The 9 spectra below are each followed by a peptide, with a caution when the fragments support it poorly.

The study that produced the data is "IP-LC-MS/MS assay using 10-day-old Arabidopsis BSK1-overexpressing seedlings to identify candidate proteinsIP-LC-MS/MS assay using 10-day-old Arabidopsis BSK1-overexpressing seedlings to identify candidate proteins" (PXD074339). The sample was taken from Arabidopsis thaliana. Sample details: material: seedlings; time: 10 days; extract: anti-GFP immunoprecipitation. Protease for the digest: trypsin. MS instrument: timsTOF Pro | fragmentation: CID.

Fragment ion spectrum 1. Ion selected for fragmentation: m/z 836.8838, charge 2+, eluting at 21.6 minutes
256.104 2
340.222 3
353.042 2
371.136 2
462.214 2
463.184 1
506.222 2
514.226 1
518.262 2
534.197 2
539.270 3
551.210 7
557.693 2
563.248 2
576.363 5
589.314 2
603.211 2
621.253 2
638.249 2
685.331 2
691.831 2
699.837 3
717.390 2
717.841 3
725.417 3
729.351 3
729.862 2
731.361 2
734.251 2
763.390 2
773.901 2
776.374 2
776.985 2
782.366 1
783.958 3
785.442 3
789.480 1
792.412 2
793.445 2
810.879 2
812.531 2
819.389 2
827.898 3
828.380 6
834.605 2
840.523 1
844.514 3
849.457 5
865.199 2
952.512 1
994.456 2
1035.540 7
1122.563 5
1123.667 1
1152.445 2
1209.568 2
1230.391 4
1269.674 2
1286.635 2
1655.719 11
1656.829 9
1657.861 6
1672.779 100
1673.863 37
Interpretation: DTGNYSWGSEATTRK - low
Ion assignments: 518.26 = y9^2, 534.20 = b5-NH3, 551.21 = b5, 638.25 = b6, 691.83 = y12-NH3^2, 792.41 = y7, 827.90 = p-H2O^2, 828.38 = p-NH3^2, 849.46 = y8, 1035.54 = y9, 1122.56 = y10, 1672.78 = p

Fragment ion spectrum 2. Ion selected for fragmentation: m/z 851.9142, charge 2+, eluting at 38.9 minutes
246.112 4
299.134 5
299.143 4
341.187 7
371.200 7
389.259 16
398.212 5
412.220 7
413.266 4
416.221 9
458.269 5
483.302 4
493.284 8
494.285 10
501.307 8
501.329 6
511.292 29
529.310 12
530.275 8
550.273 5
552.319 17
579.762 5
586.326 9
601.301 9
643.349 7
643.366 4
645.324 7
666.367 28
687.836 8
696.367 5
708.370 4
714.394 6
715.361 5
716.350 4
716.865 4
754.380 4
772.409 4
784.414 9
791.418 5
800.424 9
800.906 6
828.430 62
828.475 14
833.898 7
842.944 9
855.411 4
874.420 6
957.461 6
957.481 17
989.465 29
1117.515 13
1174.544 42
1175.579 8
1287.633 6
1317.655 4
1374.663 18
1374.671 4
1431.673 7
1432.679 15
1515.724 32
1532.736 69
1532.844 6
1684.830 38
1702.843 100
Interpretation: AVTGSLGQC(cam)YNYLTR - high
Elemental formula: C73H115N21O24S; Error: -0.4 ppm; Bonds covered: 11 of 14; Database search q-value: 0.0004; Organism: Arabidopsis thaliana; Termini: one end was not made by the enzyme
Ion assignments: 246.11 = int(TGS), 389.26 = y3, 398.21 = b5-H2O, 416.22 = b5, 501.31 = a6, 511.29 = b6-H2O, 529.31 = b6, 552.32 = y4, 586.33 = b7, 666.37 = y5, 687.84 = y11^2, 696.37 = b8-H2O, 714.39 = b8, 716.35 = y12^2, 874.42 = b9, 989.47 = y7, 1117.52 = y8, 1174.54 = y9, 1287.63 = y10, 1374.66 = y11, 1431.67 = y12, 1515.72 = y13-NH3, 1532.74 = y13, 1702.84 = p

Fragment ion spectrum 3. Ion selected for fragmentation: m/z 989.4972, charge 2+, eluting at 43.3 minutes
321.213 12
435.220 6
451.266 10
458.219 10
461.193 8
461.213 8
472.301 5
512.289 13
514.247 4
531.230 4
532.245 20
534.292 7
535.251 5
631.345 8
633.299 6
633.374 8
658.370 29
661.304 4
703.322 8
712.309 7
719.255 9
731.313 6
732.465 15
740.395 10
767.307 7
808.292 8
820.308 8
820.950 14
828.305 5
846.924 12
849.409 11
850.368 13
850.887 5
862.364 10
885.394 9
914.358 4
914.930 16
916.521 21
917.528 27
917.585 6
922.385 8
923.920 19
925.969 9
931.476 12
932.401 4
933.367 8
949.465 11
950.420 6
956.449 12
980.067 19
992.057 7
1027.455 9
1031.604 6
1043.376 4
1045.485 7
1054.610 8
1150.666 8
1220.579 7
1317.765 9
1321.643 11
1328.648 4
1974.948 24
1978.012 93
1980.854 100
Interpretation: SIEMAESNSIPSVVVNSSK - medium
Ion assignments: 435.22 = y4, 461.21 = b4, 532.25 = b5, 534.29 = y5, 862.36 = b8, 916.52 = y9

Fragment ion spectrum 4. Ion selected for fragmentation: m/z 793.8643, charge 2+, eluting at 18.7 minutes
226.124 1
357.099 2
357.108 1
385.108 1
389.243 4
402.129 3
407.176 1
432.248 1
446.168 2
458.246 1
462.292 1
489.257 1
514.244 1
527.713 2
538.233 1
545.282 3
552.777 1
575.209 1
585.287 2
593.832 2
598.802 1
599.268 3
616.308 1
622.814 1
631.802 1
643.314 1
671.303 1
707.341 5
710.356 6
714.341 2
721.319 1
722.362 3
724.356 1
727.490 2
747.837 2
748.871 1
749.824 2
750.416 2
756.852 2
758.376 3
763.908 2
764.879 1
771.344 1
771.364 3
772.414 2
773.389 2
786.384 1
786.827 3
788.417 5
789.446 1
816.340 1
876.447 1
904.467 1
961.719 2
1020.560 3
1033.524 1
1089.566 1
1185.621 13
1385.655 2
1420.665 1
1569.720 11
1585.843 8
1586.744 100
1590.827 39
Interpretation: unidentified

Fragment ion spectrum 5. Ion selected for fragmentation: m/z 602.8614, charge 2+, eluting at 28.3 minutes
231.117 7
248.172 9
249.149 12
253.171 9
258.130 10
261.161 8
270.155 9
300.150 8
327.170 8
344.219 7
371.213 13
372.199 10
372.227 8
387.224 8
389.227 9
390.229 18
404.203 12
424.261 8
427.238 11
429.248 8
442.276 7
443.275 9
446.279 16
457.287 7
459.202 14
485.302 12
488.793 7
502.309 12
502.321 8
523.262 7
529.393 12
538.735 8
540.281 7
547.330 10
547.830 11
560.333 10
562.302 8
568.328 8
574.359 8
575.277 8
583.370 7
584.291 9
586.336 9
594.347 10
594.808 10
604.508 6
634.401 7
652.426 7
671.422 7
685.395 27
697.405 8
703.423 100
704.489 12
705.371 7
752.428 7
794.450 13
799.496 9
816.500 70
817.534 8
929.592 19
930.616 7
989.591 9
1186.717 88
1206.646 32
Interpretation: QFLIVGTK(cam)NK - low
Ion assignments: 258.13 = b2-H2O, 261.16 = y2, 371.21 = b3-H2O, 372.20 = b3-NH3, 389.23 = b3, 429.25 = y3-NH3, 446.28 = y3, 502.31 = b4, 547.33 = y4, 583.37 = b5-H2O, 586.34 = y5-H2O, 594.35 = p-NH3^2, 703.42 = y6, 816.50 = y7, 929.59 = y8

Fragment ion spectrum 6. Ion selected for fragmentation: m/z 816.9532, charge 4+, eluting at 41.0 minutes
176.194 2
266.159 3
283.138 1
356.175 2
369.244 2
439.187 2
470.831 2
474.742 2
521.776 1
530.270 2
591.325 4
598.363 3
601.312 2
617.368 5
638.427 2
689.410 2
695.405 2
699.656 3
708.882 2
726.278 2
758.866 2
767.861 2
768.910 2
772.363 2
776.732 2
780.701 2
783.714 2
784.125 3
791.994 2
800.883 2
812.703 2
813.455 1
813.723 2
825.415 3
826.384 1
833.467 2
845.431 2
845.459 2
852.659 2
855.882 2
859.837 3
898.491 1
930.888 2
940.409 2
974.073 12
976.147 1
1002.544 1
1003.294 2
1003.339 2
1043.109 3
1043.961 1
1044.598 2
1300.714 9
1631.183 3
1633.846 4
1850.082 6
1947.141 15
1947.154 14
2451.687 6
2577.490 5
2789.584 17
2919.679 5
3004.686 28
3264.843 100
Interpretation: FISKPN(deam)EVHKHPPAVYLLPPAREQLNLR - very low
Ion assignments: 591.33 = b10^2, 617.37 = y16^3, 695.41 = y18^3, 812.70 = p-NH3^4, 859.84 = y22^3, 974.07 = y17^2, 1850.08 = y16, 1947.14 = y17, 2577.49 = y22, 3004.69 = y26, 3264.84 = p

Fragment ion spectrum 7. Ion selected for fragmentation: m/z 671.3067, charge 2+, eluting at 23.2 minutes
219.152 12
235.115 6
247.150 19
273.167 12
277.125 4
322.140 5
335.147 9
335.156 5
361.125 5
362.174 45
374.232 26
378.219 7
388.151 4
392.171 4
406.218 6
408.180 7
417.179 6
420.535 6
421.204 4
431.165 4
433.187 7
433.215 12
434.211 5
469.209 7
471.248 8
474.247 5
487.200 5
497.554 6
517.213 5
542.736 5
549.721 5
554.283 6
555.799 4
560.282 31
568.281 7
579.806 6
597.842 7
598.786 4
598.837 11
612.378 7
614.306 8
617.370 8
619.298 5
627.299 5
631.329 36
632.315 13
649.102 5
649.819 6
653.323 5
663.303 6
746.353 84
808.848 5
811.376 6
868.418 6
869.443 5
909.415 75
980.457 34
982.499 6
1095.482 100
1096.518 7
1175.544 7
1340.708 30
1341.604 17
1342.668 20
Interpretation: FVDAYDAGEAQR - fairly high
Elemental formula: C58H84N16O21; Error: -0.6 ppm; Bonds covered: 6 of 11; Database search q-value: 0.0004; Termini: one end was not made by the enzyme
Ion assignments: 219.15 = a2, 247.15 = b2, 362.17 = b3, 433.22 = b4, 560.28 = y5, 614.31 = y6-NH3, 631.33 = y6, 746.35 = y7, 909.42 = y8, 980.46 = y9, 1095.48 = y10

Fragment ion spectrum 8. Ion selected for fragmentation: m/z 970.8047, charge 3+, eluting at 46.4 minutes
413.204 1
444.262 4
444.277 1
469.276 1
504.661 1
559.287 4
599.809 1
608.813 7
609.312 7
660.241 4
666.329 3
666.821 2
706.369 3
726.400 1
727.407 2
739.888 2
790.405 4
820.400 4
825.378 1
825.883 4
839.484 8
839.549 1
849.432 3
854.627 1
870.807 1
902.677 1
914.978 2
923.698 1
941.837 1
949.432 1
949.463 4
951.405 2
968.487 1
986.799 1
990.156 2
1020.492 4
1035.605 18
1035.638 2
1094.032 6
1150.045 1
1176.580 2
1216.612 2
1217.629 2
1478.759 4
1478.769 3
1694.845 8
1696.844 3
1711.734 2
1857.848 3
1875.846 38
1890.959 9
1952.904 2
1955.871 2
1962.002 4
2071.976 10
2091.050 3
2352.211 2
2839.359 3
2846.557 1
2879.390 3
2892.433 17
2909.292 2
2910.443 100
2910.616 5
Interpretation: KGAQQVNLPVPEGC(cam)TDPVAENFDPTAR - high
Elemental formula: C124H196N36O43S; Error: -1.9 ppm; Bonds covered: 14 of 26; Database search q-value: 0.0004; Organism: Arabidopsis thaliana; Termini: one end was not made by the enzyme
Ion assignments: 444.26 = y4, 559.29 = y5, 599.81 = y11-H2O^2, 608.81 = y11^2, 609.31 = y11^2 isotope, 660.24 = int(PEGC(cam)TD), 666.33 = y12^2, 706.37 = y6, 726.40 = b7, 739.89 = b14^2, 790.41 = b15^2, 820.40 = y7, 825.38 = y15^2, 839.48 = b8, 949.43 = y8, 1020.49 = y9, 1035.61 = b10, 1094.03 = b21-H2O^2, 1150.05 = y21^2, 1176.58 = b22^2, 1216.61 = y11, 1478.76 = b14, 1694.85 = b16, 1857.85 = y17-H2O, 1875.85 = y17, 1890.96 = b18, 1962.00 = b19, 2071.98 = y19, 2091.05 = b20, 2910.44 = p

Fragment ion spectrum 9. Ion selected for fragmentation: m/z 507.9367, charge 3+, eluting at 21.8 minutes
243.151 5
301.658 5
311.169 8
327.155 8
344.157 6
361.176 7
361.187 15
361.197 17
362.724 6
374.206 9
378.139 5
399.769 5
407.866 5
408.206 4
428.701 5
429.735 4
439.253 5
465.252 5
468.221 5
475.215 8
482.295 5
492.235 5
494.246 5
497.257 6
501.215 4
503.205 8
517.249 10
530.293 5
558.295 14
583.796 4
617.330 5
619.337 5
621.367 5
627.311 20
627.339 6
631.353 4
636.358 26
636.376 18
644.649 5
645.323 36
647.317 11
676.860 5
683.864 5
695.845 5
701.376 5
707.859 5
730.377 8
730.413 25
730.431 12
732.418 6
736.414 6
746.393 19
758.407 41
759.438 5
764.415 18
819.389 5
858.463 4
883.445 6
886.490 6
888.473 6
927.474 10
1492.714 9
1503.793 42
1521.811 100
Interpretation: (cam)-LRC(cam)ASIQKFGER - very low
Ion assignments: 344.16 = y3-NH3, 361.19 = y3, 439.25 = y7^2, 475.22 = int(RC(cam)AS), 617.33 = a5, 627.31 = b5-H2O, 636.36 = y5, 645.32 = b5, 730.41 = a6, 758.41 = b6, 764.42 = y6, 1521.81 = p